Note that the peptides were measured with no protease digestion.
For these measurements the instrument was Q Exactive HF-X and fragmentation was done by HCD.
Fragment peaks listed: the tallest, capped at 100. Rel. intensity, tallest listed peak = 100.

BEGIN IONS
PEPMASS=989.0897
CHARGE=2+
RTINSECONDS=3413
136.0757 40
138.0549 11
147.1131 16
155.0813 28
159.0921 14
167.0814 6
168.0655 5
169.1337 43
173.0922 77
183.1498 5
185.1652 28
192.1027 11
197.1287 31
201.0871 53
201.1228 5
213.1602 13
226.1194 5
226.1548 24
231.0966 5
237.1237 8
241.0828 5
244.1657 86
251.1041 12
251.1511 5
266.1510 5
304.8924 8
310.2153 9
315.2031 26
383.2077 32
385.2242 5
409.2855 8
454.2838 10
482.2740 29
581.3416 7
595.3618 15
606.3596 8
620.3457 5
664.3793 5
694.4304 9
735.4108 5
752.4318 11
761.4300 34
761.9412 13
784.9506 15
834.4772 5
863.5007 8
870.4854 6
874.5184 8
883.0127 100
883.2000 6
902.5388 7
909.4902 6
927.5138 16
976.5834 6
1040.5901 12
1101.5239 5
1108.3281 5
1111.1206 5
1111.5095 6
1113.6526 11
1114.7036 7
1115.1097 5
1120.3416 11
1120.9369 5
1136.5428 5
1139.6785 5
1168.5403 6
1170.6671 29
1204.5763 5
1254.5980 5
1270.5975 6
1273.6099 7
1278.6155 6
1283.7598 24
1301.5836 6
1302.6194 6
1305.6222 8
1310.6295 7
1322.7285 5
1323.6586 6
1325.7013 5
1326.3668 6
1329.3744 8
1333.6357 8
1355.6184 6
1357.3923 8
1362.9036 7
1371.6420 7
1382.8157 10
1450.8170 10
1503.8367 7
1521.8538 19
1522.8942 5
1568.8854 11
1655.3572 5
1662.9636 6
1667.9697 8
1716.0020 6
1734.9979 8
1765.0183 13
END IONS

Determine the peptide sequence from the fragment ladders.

The precursor sits at m/z 989.0897 with charge 2+, so the neutral mass is 1976.165 Da.

For the y series, read from the C-terminus and start from water plus a proton (19.018):
y1 147.1131: +128.0953 = K
y2 244.1657: +97.0526 = P
y3 315.2031: +71.0374 = A
y5 606.3596: +291.1565 = a gap, perhaps K + Y
y6 735.4108: +129.0512 = E
y7 863.5007: +128.0899 = K
y8 976.5834: +113.0827 = L/I
y9 1113.6526: +137.0692 = H
y10 1170.6671: +57.0145 = G
y11 1283.7598: +113.0927 = L/I
y12 1382.8157: +99.0559 = V
y13 1568.8854: +186.0697 = W
y14 1667.9697: +99.0843 = V
y15 1765.0183: +97.0486 = P
The gap from the last y ion to the whole peptide (MH+) is 212.15, which corresponds to a gap, perhaps L/I + V

b ions read from the N-terminal end; the starting point is a proton (1.007):
b2 213.1602: +212.1529 = a gap, perhaps L/I + V
b3 310.2153: +97.0551 = P
b4 409.2855: +99.0702 = V
b5 595.3618: +186.0763 = W
b6 694.4304: +99.0686 = V
b 1662.9636: +968.5332 = an unassigned stretch
What is left from the last b ion to MH+ less water: 296.20 = an unassigned stretch

Together the steps give [gap 212.1529]PVWVLGHLKE[gap 291.1565]APK, with each open stretch written as its mass. Any L could be I.

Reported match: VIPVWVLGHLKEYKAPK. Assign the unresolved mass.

212.1529: VI, 212.152 by calculation
291.1565: YK, 291.158 by calculation
Total: 1976.161 Da calculated, 1976.165 Da from the precursor.

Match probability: 99%
Labelled peaks: 136.0757 -> imm(Y); 147.1131 -> y1; 159.0921 -> imm(W); 185.1652 -> a2; 213.1602 -> b2; 226.1548 -> y2-H2O; 244.1657 -> y2; 310.2153 -> b3; 315.2031 -> y3; 383.2077 -> int. PVW; 385.2242 -> int. VWV; 409.2855 -> b4; 482.2740 -> int. PVWV; 595.3618 -> b5; 606.3596 -> y5; 694.4304 -> b6; 735.4108 -> y6; 784.9506 -> y13^2; 834.4772 -> y14^2; 863.5007 -> y7; 883.0127 -> y15^2; 976.5834 -> y8; 1113.6526 -> y9; 1170.6671 -> y10; 1283.7598 -> y11; 1382.8157 -> y12; 1568.8854 -> y13; 1662.9636 -> b14; 1667.9697 -> y14; 1716.0020 -> b15-H2O; 1765.0183 -> y15